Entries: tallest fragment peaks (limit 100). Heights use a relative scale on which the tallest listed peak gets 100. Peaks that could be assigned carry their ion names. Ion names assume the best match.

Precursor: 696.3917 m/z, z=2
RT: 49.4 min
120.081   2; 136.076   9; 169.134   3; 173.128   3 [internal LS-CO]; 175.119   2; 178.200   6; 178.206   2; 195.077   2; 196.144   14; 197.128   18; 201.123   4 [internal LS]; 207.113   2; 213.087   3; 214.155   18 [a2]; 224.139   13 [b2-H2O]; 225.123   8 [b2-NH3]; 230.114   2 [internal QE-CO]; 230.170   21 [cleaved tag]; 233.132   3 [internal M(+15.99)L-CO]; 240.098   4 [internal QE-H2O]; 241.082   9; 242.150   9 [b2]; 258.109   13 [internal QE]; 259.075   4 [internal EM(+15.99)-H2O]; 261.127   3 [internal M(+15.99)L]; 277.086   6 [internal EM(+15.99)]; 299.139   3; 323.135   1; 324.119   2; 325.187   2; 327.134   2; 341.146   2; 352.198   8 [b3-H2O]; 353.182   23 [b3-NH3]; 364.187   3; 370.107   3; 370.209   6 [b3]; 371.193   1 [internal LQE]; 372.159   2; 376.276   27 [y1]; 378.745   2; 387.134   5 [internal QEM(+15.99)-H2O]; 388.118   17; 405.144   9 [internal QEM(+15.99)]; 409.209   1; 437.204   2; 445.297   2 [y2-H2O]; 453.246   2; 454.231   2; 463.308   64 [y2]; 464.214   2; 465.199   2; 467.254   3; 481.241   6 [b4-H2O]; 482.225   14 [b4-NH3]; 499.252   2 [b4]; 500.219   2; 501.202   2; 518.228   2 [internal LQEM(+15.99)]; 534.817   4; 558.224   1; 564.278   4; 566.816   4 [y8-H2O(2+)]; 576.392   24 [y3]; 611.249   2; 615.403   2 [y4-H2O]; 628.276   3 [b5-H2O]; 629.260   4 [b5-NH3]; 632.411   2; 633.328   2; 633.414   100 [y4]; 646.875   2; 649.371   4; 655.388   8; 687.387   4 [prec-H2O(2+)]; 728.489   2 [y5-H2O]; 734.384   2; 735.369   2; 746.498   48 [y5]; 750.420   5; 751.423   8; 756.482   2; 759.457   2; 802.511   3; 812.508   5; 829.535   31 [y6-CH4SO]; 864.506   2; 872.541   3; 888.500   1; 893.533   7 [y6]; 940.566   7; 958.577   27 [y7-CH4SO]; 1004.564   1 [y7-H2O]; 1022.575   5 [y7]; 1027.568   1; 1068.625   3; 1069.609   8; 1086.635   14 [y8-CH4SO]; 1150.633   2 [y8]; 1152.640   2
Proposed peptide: QLQEM(+15.99)LGLSK(+229.16)
Posterior probability: 0.99
Lower-ranked matches: nothing close
Modified residues: oxidation on M5 and a TMT 6/10/11-plex tag on K10; Precursor mass error: -0.3 ppm; From protein: Protein transport protein Sec23A (Sec23a, Q01405); Position in protein: 199-208; Organism: Mus musculus; Observed mass: 1390.769 Da

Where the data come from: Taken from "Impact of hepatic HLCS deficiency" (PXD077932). Organism(s): Mus musculus. The protease used was trypsin. The fragmentation method was HCD, and the measurements were made on Orbitrap Fusion Lumos.